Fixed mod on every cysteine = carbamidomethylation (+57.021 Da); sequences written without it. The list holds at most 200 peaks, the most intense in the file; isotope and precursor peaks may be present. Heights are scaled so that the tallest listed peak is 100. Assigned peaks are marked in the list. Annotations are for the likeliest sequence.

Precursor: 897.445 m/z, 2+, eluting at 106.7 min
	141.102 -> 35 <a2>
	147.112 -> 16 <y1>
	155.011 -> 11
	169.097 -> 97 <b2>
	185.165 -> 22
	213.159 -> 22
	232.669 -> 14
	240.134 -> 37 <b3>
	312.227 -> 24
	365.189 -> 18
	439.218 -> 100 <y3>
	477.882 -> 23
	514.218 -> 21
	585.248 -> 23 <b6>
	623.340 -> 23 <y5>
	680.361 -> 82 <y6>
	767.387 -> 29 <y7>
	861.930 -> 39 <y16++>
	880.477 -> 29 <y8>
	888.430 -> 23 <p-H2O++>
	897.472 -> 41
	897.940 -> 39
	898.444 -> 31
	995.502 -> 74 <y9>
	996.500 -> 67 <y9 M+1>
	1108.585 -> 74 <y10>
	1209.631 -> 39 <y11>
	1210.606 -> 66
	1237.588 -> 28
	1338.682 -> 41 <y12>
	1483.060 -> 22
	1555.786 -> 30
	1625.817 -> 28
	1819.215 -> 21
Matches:
1. APASEETLDLSGAIYEK (99%)
PTMs: none
Formula: C78H124N18O30
Monoisotopic mass: 1792.8731 Da
Share of listed intensity explained: 64%
Backbone bonds with an ion: 13 of 16
From protein: Outer membrane lipoprotein BamD-like domain-containing protein (Bd2102, Q6MLB2)
Protein positions: 93-109
Measured neutral mass: 1792.875 Da

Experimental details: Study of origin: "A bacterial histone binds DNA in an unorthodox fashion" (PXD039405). Recorded for this sample: organism: Bdellovibrio bacteriovorus; material: cells; extract: whole cell extract; method: Q Exactive, HCD, 120 min gradient. The peptides result from digestion with trypsin. These are HCD spectra.